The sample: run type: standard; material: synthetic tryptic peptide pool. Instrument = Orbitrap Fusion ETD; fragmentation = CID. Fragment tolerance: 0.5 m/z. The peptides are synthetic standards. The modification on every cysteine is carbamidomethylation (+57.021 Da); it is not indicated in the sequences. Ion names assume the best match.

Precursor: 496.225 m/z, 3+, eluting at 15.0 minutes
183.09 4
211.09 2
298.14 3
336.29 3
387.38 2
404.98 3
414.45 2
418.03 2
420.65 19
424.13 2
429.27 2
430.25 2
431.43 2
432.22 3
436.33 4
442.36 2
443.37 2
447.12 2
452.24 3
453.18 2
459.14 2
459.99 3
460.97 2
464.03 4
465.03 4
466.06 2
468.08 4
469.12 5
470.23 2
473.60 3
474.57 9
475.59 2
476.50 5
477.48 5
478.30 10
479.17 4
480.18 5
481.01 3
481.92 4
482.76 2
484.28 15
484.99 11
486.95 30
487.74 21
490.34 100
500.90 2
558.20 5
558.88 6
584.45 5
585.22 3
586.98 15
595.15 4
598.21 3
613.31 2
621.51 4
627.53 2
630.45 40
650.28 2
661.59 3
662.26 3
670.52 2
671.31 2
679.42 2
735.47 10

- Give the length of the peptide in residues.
  13 residues.

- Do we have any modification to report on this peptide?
  No, none to report.

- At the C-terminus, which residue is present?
  K (lysine).

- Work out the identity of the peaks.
  420.65 y11^3+, 486.95 b5, 490.34 parent-H2O^3+, 586.98 y10^2+, 630.45 y11^2+

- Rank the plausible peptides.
  QVSGDEAENCIHK (prob. 99%)

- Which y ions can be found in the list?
  y10 and y11.

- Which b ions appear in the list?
  b5.